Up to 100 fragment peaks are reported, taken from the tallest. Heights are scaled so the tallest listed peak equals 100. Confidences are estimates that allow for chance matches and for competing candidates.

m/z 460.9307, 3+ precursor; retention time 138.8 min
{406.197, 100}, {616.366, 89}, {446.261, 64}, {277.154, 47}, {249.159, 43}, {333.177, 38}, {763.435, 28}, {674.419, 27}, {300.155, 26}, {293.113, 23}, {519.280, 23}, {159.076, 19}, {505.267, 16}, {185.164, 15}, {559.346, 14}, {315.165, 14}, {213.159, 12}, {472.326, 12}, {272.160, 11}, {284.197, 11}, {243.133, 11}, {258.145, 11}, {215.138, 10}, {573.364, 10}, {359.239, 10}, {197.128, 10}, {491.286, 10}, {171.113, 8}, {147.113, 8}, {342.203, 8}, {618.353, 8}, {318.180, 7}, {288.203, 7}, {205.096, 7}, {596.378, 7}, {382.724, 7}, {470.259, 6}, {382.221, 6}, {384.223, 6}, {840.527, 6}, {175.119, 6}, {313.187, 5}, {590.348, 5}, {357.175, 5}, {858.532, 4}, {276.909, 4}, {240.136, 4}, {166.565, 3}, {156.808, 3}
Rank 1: LYEIVFGILE(cam)K
How sure: 0.90
Error: +0.2 ppm
Bonds covered: 9 of 10
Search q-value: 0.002
Neutral mass: 1379.770 Da
Stretches of unproven order: L1-Y2
Peak labels:
- b3, 406.197
- y5, 616.366
- y3, 446.261
- b2, 277.154
- a2, 249.159
- y2, 333.177
- y6, 763.435
- int(LE(cam)), 300.155
- int(YE), 293.113
- b4, 519.280
- int(YEIV), 505.267
- int(IV-CO), 185.164
- y4, 559.346
- y2-H2O, 315.165
- int(IV), 213.159
- int(LE(cam)-CO), 272.160
- int(GIL), 284.197
- int(EI), 243.133
- int(EI-CO), 215.138
- a4, 491.286
- int(GI), 171.113
- y1, 147.113
- int(EIV), 342.203
- b5, 618.353
- int(FGI), 318.180
- int(FG), 205.096
- int(GILE(cam)), 470.259
- y6^2, 382.221

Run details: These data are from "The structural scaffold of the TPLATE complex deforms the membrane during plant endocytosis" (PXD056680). Species of origin: Arabidopsis thaliana. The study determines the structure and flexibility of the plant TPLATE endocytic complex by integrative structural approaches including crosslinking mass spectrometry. The protease here was trypsin.